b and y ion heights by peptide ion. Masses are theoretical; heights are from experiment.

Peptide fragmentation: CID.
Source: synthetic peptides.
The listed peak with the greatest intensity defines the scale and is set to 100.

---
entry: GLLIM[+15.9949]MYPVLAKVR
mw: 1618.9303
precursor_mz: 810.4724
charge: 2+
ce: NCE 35
mz: [274.187,284.197,397.281,402.282,473.298,473.319,544.316,586.404,612.336,668.878,673.882,675.357,685.472,723.417,725.420,782.525,838.420,935.473,945.588,1034.541,1076.629,1147.625,1218.662,1223.664,1336.748,1346.757,1445.826]
intensity: [1,8,4,5,10,10,5,7,24,38,4,34,2,2,35,100,10,1,45,3,39,3,3,39,6,1,4]
ion: ["y2","b3","b4","y3","y8(2+)","y4","b5","y5","y10(2+)","y11(2+)","b12(2+)","b6","y6","b13(2+)","y12(2+)","y7","b7","b8","y8","b9","y9","b10","b11","y10","y11","b12","b13"]

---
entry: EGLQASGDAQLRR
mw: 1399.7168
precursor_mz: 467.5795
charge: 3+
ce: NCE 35
mz: [166.114,175.119,187.071,222.656,286.685,300.155,322.204,331.220,379.717,408.228,428.214,444.304,451.744,487.262,499.251,551.292,572.363,586.283,607.834,613.810,636.344,643.305,643.400,758.332,758.427]
intensity: [1,1,1,1,1,1,3,1,1,17,1,1,39,100,1,9,1,1,3,1,1,1,1,1,1]
ion: ["y2(2+)","y1","b2","y3(2+)","y4(2+)","b3","y5(2+)","y2","y6(2+)","y7(2+)","b4","y3","y8(2+)","y9(2+)","b5","y10(2+)","y4","b6","y11(2+)","b12(2+)","y12(2+)","b7","y5","b8","y6"]

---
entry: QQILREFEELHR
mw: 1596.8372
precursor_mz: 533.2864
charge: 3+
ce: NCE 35
mz: [175.119,213.135,257.124,277.656,312.178,320.200,342.177,370.208,415.711,425.262,458.256,483.293,522.777,554.305,558.283,587.299,614.825,639.394,643.841,671.367,683.347,712.370,735.397,768.436,830.416,959.458,1044.547,1286.674]
intensity: [20,4,10,13,32,4,6,3,16,36,10,2,17,35,88,6,74,3,3,100,31,12,8,2,1,5,1,1]
ion: ["y1","y3(2+)","b2","y4(2+)","y2","b5(2+)","y5(2+)","b3","y6(2+)","y3","b7(2+)","b4","b8(2+)","y4","y8(2+)","b9(2+)","y9(2+)","b5","b10(2+)","y10(2+)","y5","b11(2+)","y11(2+)","b6","y6","y7","b8","b10"]

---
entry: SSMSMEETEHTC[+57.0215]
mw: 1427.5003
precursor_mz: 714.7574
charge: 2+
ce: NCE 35
mz: [280.096,306.112,393.144,417.155,453.169,518.689,524.184,546.198,562.205,575.213,625.737,627.725,647.245,653.227,671.241,776.288,782.270,883.317,905.331,1012.360,1036.371,1123.403,1149.419,1250.466,1254.443]
intensity: [9,2,9,24,3,3,13,21,5,1,7,63,64,16,10,49,23,9,100,12,42,61,22,33,5]
ion: ["y2","b3","b4","y3","y7(2+)","y8(2+)","b5","y4","y9(2+)","b10(2+)","b11(2+)","y10(2+)","y5","b6","y11(2+)","y6","b7","b8","y7","b9","y8","y9","b10","b11","y10"]

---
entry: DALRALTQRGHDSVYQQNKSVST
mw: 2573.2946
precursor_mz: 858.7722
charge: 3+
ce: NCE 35
mz: [261.150,264.150,300.155,306.166,318.172,371.216,382.201,393.198,435.246,446.230,456.257,513.296,521.293,527.294,527.762,541.807,577.296,610.336,635.336,640.378,667.850,678.326,711.366,741.425,746.855,760.900,763.394,842.432,853.416,869.484,891.453,906.461,917.446,967.969,970.490,1024.511,1025.585,1027.512,1054.516,1060.030,1082.607,1091.559,1135.075,1153.585,1184.609,1194.623,1219.665,1240.617,1334.692,1355.644,1421.724,1492.703,1520.793,1549.724,1683.856,1705.825]
intensity: [1,1,1,1,1,2,1,1,1,1,3,5,5,1,1,1,1,17,5,2,87,1,11,7,15,26,6,25,1,2,2,80,2,1,48,1,3,100,7,5,4,48,2,2,3,1,1,27,4,2,1,1,1,1,1,1]
ion: ["y5(2+)","b5(2+)","b3","y3","y6(2+)","b7(2+)","y7(2+)","y4","b8(2+)","y8(2+)","b4","b9(2+)","y5","b5","y9(2+)","b10(2+)","y10(2+)","b11(2+)","y6","b6","b12(2+)","y12(2+)","b13(2+)","b7","y13(2+)","b14(2+)","y7","b15(2+)","y15(2+)","b8","y8","b16(2+)","y16(2+)","y17(2+)","b17(2+)","y18(2+)","b9","b18(2+)","y9","y19(2+)","b10","b19(2+)","b20(2+)","y10","b21(2+)","y21(2+)","b11","y11","b12","y12","b13","y13","b14","y14","b15","y15"]